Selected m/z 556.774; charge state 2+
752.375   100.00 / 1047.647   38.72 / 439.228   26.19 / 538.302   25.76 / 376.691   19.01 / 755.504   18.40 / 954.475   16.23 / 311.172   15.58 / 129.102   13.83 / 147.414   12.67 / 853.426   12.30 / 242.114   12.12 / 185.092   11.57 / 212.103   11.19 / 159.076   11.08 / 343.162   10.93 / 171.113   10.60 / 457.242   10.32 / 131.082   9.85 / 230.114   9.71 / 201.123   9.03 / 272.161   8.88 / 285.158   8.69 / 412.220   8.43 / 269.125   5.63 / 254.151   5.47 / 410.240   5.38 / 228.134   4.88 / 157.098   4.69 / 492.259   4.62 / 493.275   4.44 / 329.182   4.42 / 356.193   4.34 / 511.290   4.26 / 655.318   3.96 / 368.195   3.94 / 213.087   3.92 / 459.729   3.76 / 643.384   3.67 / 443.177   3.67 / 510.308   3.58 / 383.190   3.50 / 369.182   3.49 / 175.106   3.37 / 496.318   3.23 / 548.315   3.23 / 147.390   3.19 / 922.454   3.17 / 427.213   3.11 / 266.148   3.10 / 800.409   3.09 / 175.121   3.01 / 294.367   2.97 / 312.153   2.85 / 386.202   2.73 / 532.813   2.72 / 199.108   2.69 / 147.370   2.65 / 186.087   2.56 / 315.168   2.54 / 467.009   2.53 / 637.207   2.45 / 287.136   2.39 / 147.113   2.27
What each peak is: 175.121 y1 +R, 492.259 y4 +SVM, 655.318 y5 +Y, 752.375 y6 +P, 376.691 y6++, 853.426 y7 +T, 427.213 y7++, 954.475 y8 +T, 159.076 b2 +SA, 242.114 b3-H2O, 343.162 b4-H2O, 131.082 a2
Peptide: SATTPYSVMR (0.99)
PTMs: none; Chemical formula: C47H77N13O16S; Calculated monoisotopic mass: 1111.5332 Da; Explained intensity: 36%; Backbone bonds with an ion: 6 of 9; Measured neutral mass: 1111.533 Da

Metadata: The study covers Spodoptera frugiperda and Trichoplusia ni. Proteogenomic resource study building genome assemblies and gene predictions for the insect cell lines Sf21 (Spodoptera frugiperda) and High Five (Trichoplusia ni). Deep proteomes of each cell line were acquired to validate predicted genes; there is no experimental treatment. Recorded for this sample: strain: High Five; material: cells; extract: tryptic peptides, high pH reversed-phase prefractionated; method: MaxQuant Andromeda peak list, HCD FTMS. Proteolysis: trypsin. Processing: isotope clusters collapsed and converted to charge 1; other peaks left as measured.